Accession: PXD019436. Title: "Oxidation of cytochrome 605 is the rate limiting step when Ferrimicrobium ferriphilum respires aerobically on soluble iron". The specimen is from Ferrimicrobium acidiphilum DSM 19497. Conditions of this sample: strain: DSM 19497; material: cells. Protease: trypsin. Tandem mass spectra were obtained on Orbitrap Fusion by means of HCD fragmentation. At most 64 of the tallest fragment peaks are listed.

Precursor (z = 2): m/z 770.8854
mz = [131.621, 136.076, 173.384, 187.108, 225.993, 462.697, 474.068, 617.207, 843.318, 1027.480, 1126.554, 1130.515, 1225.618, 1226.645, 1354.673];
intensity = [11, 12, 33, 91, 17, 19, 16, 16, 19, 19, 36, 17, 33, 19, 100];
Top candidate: YGVVLDDHGAVVEPA (confidence 90%)
PTMs: none | Error: -0.4 ppm | Explained intensity: 64% | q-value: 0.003 | Source protein: Acetophenone carboxylase delta subunit (apc4, A0A0D8FXP2) | Location: 557-571 | Taxon: Ferrimicrobium acidiphilum | Order not fixed by the main ion series: Y1-A10, P14-A15
Ion assignments: {"imm(Y)": 136.08, "y2": 187.11, "b10": 1027.48, "b11": 1126.55, "b12": 1225.62, "b13": 1354.67}